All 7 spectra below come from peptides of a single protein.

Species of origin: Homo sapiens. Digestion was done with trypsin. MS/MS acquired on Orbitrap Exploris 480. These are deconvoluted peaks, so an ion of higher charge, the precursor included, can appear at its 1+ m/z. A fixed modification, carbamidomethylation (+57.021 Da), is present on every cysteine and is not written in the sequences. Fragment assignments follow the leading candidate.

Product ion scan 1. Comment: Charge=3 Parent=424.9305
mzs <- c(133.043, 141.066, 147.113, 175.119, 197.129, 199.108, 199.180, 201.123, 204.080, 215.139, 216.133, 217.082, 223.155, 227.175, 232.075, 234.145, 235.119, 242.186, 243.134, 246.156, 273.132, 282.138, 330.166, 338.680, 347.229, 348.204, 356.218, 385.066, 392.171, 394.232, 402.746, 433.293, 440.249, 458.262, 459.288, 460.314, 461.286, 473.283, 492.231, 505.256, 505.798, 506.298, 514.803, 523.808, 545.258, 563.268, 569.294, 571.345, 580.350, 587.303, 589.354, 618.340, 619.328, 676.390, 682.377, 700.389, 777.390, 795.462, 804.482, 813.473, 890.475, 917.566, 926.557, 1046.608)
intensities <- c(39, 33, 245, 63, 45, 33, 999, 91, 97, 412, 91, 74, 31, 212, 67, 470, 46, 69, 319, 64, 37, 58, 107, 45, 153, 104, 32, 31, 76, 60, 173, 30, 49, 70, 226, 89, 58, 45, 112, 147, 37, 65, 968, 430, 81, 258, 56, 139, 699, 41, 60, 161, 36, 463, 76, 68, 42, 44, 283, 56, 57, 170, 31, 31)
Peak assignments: 147.113 [y1] | 234.145 [y2] | 347.229 [y3] | 460.314 [y4] | 589.354 [y5] | 676.390 [y6] | 804.482 [y7] | 402.746 [y7²⁺] | 917.566 [y8] | 459.288 [y8²⁺] | 1046.608 [y9] | 523.808 [y9²⁺] | 580.350 [y10²⁺] | 227.175 [b2] | 356.218 [b3] | 813.473 [b7] | 926.557 [b8] | 216.133 [y2-H2O] | 571.345 [y5-H2O] | 394.232 [y7-NH3²⁺] | 514.803 [y9-H2O²⁺] | 795.462 [b7-H2O] | 199.180 [a2] | 201.123 [int LS] | 215.139 [int IE-CO] | 217.082 [int SE] | 242.186 [int LK] | 243.134 [int IE] | 330.166 [int SEI] | 458.262 [int ELKS]
Ranking:
- IIELKSEILSK, 99%

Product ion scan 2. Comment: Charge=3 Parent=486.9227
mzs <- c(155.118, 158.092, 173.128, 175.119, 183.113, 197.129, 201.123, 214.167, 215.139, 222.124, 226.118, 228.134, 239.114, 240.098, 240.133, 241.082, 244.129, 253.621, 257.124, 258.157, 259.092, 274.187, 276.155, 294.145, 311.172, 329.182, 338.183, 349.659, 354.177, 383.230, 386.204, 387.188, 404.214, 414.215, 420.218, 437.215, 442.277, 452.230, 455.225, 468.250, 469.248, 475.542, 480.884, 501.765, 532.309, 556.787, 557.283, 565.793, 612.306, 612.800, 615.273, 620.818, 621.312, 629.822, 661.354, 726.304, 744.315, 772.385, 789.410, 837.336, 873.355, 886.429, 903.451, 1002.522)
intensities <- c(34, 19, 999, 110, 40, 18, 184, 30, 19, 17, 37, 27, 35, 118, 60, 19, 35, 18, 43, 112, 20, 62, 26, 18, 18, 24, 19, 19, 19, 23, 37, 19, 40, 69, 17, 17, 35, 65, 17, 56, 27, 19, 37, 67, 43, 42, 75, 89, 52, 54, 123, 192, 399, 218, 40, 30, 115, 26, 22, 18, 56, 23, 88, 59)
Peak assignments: 276.155 [y2] | 404.214 [y3] | 532.309 [y4] | 661.354 [y5] | 789.410 [y6] | 903.451 [y7] | 452.230 [y7²⁺] | 1002.522 [y8] | 501.765 [y8²⁺] | 565.793 [y9²⁺] | 629.822 [y10²⁺] | 420.218 [y10³⁺] | 201.123 [b2] | 329.182 [b3] | 386.204 [y3-H2O] | 387.188 [y3-NH3] | 772.385 [y6-NH3] | 886.429 [y7-NH3] | 556.787 [y9-H2O²⁺] | 557.283 [y9-NH3²⁺] | 620.818 [y10-H2O²⁺] | 621.312 [y10-NH3²⁺] | 183.113 [b2-H2O] | 311.172 [b3-H2O] | 173.128 [a2] | 228.134 [int VQ] | 257.124 [int QQ]
Ranking:
- TVQQVNQEKQEK, 99%

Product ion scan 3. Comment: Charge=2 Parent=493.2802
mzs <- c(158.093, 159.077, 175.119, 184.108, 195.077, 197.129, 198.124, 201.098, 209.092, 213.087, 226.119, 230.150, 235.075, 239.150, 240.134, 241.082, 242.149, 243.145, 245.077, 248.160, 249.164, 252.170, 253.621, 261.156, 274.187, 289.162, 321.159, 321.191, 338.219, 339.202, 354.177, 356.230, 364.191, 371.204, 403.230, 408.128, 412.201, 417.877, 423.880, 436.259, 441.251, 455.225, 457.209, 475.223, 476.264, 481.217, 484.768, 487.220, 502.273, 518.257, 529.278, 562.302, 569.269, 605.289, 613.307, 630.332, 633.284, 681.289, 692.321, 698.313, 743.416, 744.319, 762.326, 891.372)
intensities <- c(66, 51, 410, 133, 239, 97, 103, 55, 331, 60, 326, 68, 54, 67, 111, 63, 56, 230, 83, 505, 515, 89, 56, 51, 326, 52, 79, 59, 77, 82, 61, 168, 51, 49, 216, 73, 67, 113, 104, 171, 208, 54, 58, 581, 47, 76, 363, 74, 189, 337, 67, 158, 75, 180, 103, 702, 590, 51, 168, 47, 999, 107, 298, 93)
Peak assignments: 175.119 [y1] | 289.162 [y2] | 502.273 [y4] | 630.332 [y5] | 743.416 [y6] | 436.259 [y7²⁺] | 243.145 [b2] | 356.230 [b3] | 158.093 [y1-NH3] | 371.204 [y3-NH3] | 613.307 [y5-NH3] | 226.119 [b2-NH3] | 338.219 [b3-H2O] | 339.202 [b3-NH3] | 484.768 [prec-NH3²⁺]
Ranking:
- NKLQNVNR, 99%

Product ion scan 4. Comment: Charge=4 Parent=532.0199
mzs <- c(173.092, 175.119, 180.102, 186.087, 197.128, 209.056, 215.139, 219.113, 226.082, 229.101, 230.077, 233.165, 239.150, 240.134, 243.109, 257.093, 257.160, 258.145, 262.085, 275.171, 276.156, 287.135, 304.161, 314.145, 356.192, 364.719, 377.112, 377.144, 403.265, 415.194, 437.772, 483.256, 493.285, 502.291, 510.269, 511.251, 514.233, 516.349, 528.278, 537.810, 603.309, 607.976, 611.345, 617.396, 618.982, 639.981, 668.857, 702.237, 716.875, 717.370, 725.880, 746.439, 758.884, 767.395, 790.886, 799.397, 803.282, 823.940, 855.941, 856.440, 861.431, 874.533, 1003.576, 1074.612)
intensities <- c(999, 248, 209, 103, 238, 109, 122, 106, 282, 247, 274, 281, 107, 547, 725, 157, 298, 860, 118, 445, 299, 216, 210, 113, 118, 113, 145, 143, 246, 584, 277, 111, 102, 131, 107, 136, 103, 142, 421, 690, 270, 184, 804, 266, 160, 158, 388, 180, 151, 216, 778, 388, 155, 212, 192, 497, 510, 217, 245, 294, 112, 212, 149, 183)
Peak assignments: 275.171 [y2] | 403.265 [y3] | 516.349 [y4] | 617.396 [y5] | 746.439 [y6] | 874.533 [y7] | 437.772 [y7²⁺] | 1003.576 [y8] | 502.291 [y8²⁺] | 1074.612 [y9] | 537.810 [y9²⁺] | 611.345 [y10²⁺] | 668.857 [y11²⁺] | 725.880 [y12²⁺] | 799.397 [y13²⁺] | 855.941 [y14²⁺] | 173.092 [b2] | 287.135 [b3] | 415.194 [b4] | 528.278 [b5] | 257.160 [y2-H2O] | 258.145 [y2-NH3] | 364.719 [y6-H2O²⁺] | 493.285 [y8-H2O²⁺] | 716.875 [y12-H2O²⁺] | 717.370 [y12-NH3²⁺] | 767.395 [y13-CH4SO²⁺] | 790.886 [y13-NH3²⁺] | 823.940 [y14-CH4SO²⁺] | 510.269 [b5-H2O] | 511.251 [b5-NH3] | 186.087 [int AN] | 197.128 [int TL-H2O] | 215.139 [int TL] | 219.113 [int FA] | 230.077 [int ND] | 243.109 [int NQ] | 262.085 [int M(+15.99)N] | 314.145 [int ANQ] | 356.192 [int NQL] | 377.112 [int M(+15.99)ND] | 377.144 [int NDF] | 856.440 [y14²⁺ 13C]
Ranking:
- TANQLM(+15.99)NDFAEKETLKQK, 99%

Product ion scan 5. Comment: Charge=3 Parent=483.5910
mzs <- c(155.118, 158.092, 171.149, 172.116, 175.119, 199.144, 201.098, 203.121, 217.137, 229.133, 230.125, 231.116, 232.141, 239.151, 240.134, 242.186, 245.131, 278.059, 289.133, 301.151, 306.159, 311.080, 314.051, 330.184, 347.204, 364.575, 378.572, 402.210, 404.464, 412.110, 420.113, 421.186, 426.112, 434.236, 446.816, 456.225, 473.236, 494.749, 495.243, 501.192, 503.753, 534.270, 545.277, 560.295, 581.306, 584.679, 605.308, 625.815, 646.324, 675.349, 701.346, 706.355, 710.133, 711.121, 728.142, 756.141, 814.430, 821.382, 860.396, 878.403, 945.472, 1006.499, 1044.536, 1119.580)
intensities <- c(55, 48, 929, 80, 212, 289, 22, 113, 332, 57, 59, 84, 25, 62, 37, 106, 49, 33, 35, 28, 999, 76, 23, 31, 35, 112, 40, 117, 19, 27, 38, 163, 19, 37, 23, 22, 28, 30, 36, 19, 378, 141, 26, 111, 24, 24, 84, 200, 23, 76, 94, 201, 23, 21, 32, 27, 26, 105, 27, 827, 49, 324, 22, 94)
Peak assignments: 175.119 [y1] | 306.159 [y2] | 421.186 [y3] | 534.270 [y4] | 605.308 [y5] | 706.355 [y6] | 821.382 [y7] | 878.403 [y8] | 1006.499 [y9] | 503.753 [y9²⁺] | 1119.580 [y10] | 560.295 [y10²⁺] | 625.815 [y11²⁺] | 675.349 [y12²⁺] | 199.144 [b2] | 330.184 [b3] | 158.092 [y1-NH3] | 289.133 [y2-NH3] | 860.396 [y8-H2O] | 494.749 [y9-H2O²⁺] | 495.243 [y9-NH3²⁺] | 171.149 [a2] | 203.121 [int VM-CO] | 217.137 [int ML-CO] | 231.116 [int VM] | 242.186 [int LK] | 245.131 [int ML] | 301.151 [int KGD]
Ranking:
- VVMLKGDTALDMR, 99%

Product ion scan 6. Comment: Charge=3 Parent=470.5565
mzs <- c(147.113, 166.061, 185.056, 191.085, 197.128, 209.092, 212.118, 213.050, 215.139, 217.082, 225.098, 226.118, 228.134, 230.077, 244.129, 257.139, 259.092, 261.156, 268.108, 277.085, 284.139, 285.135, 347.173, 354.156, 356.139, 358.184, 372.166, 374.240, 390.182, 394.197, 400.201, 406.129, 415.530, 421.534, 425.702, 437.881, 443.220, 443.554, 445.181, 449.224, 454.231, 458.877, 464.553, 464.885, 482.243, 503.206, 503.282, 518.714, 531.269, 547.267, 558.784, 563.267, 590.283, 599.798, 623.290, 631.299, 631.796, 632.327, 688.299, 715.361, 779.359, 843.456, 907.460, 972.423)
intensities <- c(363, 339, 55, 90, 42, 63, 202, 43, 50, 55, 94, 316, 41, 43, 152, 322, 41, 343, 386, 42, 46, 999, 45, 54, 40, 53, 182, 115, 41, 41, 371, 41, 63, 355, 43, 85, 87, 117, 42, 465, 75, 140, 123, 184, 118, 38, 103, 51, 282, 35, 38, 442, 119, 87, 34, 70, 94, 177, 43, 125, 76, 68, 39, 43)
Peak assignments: 147.113 [y1] | 261.156 [y2] | 374.240 [y3] | 503.282 [y4] | 632.327 [y5] | 779.359 [y6] | 390.182 [y6²⁺] | 907.460 [y7] | 454.231 [y7²⁺] | 563.267 [y9²⁺] | 631.796 [y10²⁺] | 421.534 [y10³⁺] | 285.135 [b2] | 372.166 [b3] | 503.206 [b4] | 631.299 [b5] | 518.714 [b8²⁺] | 244.129 [y2-NH3] | 715.361 [y6-CH4SO] | 358.184 [y6-CH4SO²⁺] | 843.456 [y7-CH4SO] | 531.269 [y9-CH4SO²⁺] | 599.798 [y10-CH4SO²⁺] | 354.156 [b3-H2O] | 972.423 [b8-CH4SO] | 257.139 [a2] | 449.224 [prec-CH4SO³⁺] | 464.553 [prec-H2O³⁺] | 464.885 [prec-NH3³⁺] | 225.098 [int HS] | 228.134 [int IN] | 259.092 [int EE] | 277.085 [int M(+15.99)E] | 347.173 [int SMK] | 356.139 [int HSM] | 406.129 [int M(+15.99)EE]
Ranking:
- FHSMKM(+15.99)EEINK, 99%

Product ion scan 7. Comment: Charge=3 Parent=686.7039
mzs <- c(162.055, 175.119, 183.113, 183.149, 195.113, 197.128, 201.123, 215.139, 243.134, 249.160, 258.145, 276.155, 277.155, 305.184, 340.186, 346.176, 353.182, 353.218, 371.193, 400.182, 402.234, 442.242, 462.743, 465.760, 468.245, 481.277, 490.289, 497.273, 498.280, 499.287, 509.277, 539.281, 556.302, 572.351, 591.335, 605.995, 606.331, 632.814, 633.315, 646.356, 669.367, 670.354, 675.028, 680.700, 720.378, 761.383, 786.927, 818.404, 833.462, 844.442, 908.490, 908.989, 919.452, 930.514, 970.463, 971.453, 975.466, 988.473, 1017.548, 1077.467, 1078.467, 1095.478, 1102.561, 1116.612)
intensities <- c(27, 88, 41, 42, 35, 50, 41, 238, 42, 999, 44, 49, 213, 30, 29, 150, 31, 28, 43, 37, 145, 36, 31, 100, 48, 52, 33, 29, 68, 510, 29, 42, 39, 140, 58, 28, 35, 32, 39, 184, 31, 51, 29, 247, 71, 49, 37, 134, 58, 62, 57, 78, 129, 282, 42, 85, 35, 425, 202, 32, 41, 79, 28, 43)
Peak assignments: 276.155 [y2] | 490.289 [y4] | 591.335 [y5] | 720.378 [y6] | 833.462 [y7] | 930.514 [y8] | 465.760 [y8²⁺] | 1017.548 [y9] | 509.277 [y9²⁺] | 1116.612 [y10] | 786.927 [y14²⁺] | 844.442 [y15²⁺] | 908.490 [y16²⁺] | 605.995 [y16³⁺] | 243.134 [b2] | 258.145 [y2-H2O] | 353.218 [b3-H2O] | 468.245 [b4-H2O] | 539.281 [b5-H2O] | 462.743 [b8-H2O²⁺] | 215.139 [a2] | 680.700 [prec-H2O³⁺] | 340.186 [int PLE] | 606.331 [y16³⁺ 13C] | 908.989 [y16²⁺ 13C]
Ranking:
- EIKDAKEQVSPLETTLEK, 99%

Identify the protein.
DNA repair protein RAD50 (RAD50, Q92878).

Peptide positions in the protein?
TANQLMNDFAEKETLKQK (410-427), IIELKSEILSK (442-452), NKLQNVNR (752-759), TVQQVNQEKQEK (824-835), EIKDAKEQVSPLETTLEK (904-921), FHSMKMEEINK (1135-1145), VVMLKGDTALDMR (1186-1198).

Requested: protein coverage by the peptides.
Coverage = 91/1312 residues = 7%.